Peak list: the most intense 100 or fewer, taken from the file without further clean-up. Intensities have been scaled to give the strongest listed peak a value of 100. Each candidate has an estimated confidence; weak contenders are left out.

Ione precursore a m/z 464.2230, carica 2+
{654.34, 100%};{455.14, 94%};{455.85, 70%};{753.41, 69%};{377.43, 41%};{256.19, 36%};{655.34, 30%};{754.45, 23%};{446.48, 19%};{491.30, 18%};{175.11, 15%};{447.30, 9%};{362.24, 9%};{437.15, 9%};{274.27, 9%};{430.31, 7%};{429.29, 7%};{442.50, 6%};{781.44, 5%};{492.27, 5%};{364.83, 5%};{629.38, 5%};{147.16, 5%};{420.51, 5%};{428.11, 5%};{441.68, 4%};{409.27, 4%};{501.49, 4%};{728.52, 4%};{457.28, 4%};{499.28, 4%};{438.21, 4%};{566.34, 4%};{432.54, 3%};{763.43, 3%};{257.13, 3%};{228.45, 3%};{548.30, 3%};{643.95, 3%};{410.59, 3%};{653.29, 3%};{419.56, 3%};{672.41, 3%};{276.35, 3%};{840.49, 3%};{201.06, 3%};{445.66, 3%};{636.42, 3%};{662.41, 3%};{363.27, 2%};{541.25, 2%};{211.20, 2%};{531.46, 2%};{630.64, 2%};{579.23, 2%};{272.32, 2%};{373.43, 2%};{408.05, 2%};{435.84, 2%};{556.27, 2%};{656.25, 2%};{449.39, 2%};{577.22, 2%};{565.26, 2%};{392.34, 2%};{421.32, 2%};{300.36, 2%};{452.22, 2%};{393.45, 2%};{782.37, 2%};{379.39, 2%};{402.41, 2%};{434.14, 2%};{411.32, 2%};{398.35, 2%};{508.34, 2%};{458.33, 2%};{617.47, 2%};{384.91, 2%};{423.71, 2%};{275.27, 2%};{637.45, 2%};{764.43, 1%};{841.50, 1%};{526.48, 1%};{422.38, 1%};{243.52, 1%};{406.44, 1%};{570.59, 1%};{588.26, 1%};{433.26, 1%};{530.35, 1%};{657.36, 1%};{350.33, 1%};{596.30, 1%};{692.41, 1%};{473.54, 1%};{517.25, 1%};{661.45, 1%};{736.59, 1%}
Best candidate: SSVYESQK, 99%
Formula: C39H62N10O16
Calculated mass: 926.4345 Da
Error: -3.3 ppm
Cleavages seen: 7 of 7
Observed mass: 926.431 Da
Order taken from the database: none
What each peak is: 654.34 y5+, 455.14 prec-H2O++, 753.41 y6+, 377.43 y6++, 256.19 b3-H2O+, 655.34 y5+ M+1, 754.45 y6+ M+1, 491.30 y4+, 175.11 b2+, 362.24 y3+, 437.15 b4+, 274.27 b3+, 781.44 b7+, 492.27 y4+ M+1, 409.27 a4+, 438.21 b4+ M+1, 566.34 b5+, 763.43 b7-H2O+, 548.30 b5-H2O+, 653.29 b6+, 840.49 y7+, 363.27 y3+ M+1, 782.37 b7+ M+1, 841.50 y7+ M+1

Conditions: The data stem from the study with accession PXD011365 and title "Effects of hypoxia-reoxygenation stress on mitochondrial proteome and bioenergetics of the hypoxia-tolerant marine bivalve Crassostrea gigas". Material from Magallana gigas was analysed. Recorded for this sample: material: gill mitochondria; extract: phosphoprotein-enriched mitochondrial proteins. The proteins had been digested by trypsin. Expect fragment mass errors of up to 0.5 m/z.